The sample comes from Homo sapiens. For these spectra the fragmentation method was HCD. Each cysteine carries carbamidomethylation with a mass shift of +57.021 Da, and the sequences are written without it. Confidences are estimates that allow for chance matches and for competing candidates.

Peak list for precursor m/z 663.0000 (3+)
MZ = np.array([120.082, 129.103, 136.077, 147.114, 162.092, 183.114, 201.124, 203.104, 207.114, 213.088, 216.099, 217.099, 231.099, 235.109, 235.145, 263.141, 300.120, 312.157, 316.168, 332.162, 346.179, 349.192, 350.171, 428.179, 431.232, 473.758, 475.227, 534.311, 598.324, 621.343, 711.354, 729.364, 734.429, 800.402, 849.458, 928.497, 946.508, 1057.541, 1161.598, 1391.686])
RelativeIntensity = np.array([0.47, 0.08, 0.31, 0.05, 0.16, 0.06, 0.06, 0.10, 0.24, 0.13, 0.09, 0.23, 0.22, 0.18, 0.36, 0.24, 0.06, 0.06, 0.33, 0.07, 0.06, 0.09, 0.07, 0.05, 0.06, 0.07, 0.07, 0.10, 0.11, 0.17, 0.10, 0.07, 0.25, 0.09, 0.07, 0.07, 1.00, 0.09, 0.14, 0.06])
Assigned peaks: y_3 = 349.192, y_5 = 534.311, y_6 = 621.343, y_7 = 734.429, y_8 = 849.458, y_9 = 946.508, y_9^2 = 473.758, y_11 = 1161.598, y_13 = 1391.686, b_2 = 235.109, y_3-17 = 332.162, y_9-18 = 928.497, y_10-17 = 1057.541, b_2-18 = 217.099, b_3-18 = 316.168, a_2 = 207.114, internal VT-18 = 183.114, internal VT = 201.124, internal TE-28 = 203.104, internal PD = 213.088, internal SQ = 216.099, internal TE = 231.099, internal VY-28 = 235.145, internal VY = 263.141, internal SVY = 350.171, internal SQPD = 428.179, internal PDLSGK = 598.324, F immonium = 120.082, Y immonium = 136.077
Ranked matches: {"FSVYVTESQPDLSGKKMA": "confident, 99%"}
Molecular formula: C88H139N21O29S
Monoisotopic mass: 1985.9768 Da
Error: +0.7 ppm
Share of listed intensity explained: 86%
Organism: Homo sapiens
Order not shown by the fragments: F1-S2, V3-V5, T6-E7, S8-Q9, G14-K15, K16-A18